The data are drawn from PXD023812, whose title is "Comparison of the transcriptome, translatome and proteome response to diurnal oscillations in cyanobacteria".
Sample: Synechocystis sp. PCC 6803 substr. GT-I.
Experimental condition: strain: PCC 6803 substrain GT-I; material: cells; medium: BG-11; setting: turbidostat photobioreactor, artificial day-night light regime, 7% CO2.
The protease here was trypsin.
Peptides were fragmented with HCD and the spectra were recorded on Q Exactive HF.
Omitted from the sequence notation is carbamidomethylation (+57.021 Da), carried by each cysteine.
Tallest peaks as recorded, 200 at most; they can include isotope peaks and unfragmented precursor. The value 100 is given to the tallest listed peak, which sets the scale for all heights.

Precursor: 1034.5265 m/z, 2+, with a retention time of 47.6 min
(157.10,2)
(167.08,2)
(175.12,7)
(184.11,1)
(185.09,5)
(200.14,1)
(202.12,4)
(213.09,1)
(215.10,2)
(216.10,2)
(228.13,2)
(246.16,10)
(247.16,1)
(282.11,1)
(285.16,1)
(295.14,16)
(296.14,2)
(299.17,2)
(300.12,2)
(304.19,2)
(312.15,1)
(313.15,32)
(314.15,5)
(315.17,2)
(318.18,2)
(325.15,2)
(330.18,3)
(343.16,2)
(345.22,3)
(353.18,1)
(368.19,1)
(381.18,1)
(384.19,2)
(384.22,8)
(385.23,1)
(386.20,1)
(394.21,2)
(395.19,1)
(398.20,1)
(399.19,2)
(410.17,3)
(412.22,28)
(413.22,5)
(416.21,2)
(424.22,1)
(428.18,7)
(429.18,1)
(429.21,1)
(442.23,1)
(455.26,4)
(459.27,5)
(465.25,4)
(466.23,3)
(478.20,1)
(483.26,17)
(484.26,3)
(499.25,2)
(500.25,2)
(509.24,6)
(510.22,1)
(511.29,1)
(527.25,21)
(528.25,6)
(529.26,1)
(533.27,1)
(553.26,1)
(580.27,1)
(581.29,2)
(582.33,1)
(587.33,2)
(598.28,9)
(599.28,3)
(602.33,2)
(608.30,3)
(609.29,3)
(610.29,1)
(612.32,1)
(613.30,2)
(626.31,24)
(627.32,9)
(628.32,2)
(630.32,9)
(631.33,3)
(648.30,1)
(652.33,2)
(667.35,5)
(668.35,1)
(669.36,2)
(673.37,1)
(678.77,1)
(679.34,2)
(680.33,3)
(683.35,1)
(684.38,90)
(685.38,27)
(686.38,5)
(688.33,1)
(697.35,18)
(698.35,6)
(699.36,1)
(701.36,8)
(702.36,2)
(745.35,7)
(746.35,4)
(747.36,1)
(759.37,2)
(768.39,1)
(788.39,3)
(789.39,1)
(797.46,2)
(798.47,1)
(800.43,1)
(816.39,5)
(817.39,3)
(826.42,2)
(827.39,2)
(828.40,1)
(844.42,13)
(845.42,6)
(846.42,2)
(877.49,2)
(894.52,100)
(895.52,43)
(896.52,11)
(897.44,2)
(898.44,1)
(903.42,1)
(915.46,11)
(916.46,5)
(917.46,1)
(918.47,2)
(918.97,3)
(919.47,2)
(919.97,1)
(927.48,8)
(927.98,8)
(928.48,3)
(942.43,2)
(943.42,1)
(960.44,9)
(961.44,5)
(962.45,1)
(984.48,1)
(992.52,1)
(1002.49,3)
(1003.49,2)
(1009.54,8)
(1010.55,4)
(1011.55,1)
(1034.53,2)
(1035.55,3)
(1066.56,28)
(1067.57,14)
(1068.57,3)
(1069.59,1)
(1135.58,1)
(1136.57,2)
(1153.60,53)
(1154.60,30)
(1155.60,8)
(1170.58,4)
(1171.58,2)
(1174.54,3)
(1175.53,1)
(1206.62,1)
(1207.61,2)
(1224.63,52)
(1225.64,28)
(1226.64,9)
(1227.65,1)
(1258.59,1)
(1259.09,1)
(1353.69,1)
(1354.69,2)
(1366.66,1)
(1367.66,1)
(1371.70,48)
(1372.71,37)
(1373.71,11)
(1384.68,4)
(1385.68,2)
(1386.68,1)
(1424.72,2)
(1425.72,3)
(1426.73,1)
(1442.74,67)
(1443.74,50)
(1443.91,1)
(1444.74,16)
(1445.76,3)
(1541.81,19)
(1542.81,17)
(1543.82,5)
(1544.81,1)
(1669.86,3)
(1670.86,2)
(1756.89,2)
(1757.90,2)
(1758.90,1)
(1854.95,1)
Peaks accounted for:
  157.10 PS-CO internal
  167.08 PS-H2O internal
  175.12 y1
  185.09 PS internal
  200.14 QV-CO internal
  213.09 DP internal
  215.10 b2
  216.10 SQ internal
  228.13 QV internal
  246.16 y2
  247.16 y2+i
  282.11 DPS-H2O internal
  285.16 NVA internal
  295.14 PSQ-H2O internal
  296.14 PSQ-H2O internal+i
  299.17 QVA internal
  300.12 DPS internal
  312.15 b3
  313.15 PSQ internal
  314.15 PSQ internal+i
  315.17 SQV internal
  318.18 VAF internal
  345.22 y3
  381.18 b4-H2O
  386.20 SQVA internal
  399.19 b4
  412.22 PSQV internal
  413.22 PSQV internal+i
  428.18 DPSQ internal
  429.18 DPSQ internal+i
  459.27 y4
  483.26 PSQVA internal
  484.26 PSQVA internal+i
  499.25 a5
  509.24 b5-H2O
  510.22 b5-NH3
  527.25 b5
  528.25 b5+i
  529.26 b5+2i
  587.33 y5
  608.30 b6-H2O
  609.29 b6-NH3
  610.29 b6-NH3+i
  626.31 b6
  627.32 b6+i
  628.32 b6+2i
  630.32 PSQVAF internal
  631.33 PSQVAF internal+i
  667.35 y6-NH3
  668.35 y6-NH3+i
  669.36 a7
  679.34 b7-H2O
  680.33 b7-NH3
  684.38 y6
  685.38 y6+i
  686.38 y6+2i
  697.35 b7
  698.35 b7+i
  699.36 b7+2i
  797.46 y7
  798.47 y7+i
  826.42 b8-H2O
  827.39 b8-NH3
  828.40 b8-NH3+i
  844.42 b8
  845.42 b8+i
  846.42 b8+2i
  877.49 y8-NH3
  894.52 y8
  895.52 y8+i
  896.52 y8+2i
  897.44 b9-H2O
  915.46 b9
  916.46 b9+i
  917.46 b9+2i
  918.47 y18-H2O(2+)
  918.97 y18-NH3(2+)
  919.47 y18-NH3(2+)+i
  919.97 y18-NH3(2+)+2i
  927.48 y18(2+)
  927.98 y18(2+)+i
  928.48 y18(2+)+2i
  984.48 b10-H2O
  992.52 y9-NH3
  1002.49 b10
  1003.49 b10+i
  1009.54 y9
  1010.55 y9+i
  1011.55 y9+2i
  1034.53 parent(2+)
  1066.56 y10
  1067.57 y10+i
  1068.57 y10+2i
  1135.58 y11-H2O
  1136.57 y11-NH3
  1153.60 y11
  1154.60 y11+i
  1155.60 y11+2i
  1174.54 b12
  1175.53 b12+i
  1206.62 y12-H2O
  1207.61 y12-NH3
  1224.63 y12
  1225.64 y12+i
  1226.64 y12+2i
  1227.65 y12+3i
  1353.69 y13-H2O
  1354.69 y13-NH3
  1366.66 b14-H2O
  1367.66 b14-H2O+i
  1371.70 y13
  1372.71 y13+i
  1373.71 y13+2i
  1384.68 b14
  1385.68 b14+i
  1386.68 b14+2i
  1424.72 y14-H2O
  1425.72 y14-NH3
  1426.73 y14-NH3+i
  1442.74 y14
  1443.74 y14+i
  1444.74 y14+2i
  1445.76 y14+3i
  1541.81 y15
  1542.81 y15+i
  1543.82 y15+2i
  1544.81 y15+3i
  1669.86 y16
  1670.86 y16+i
  1756.89 y17
  1757.90 y17+i
  1758.90 y17+2i
Ranking:
* VDPSQVAFASGDPIPQNVAR, very high, 99%
PTMs: none
Formula: C90H142N26O30
Calculated mass: 2067.0385 Da
Bond coverage: 18 of 19
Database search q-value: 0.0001
Organism: Synechocystis sp.
Precursor neutral mass: 2067.038 Da
Order not fixed by the main ion series: V1-D2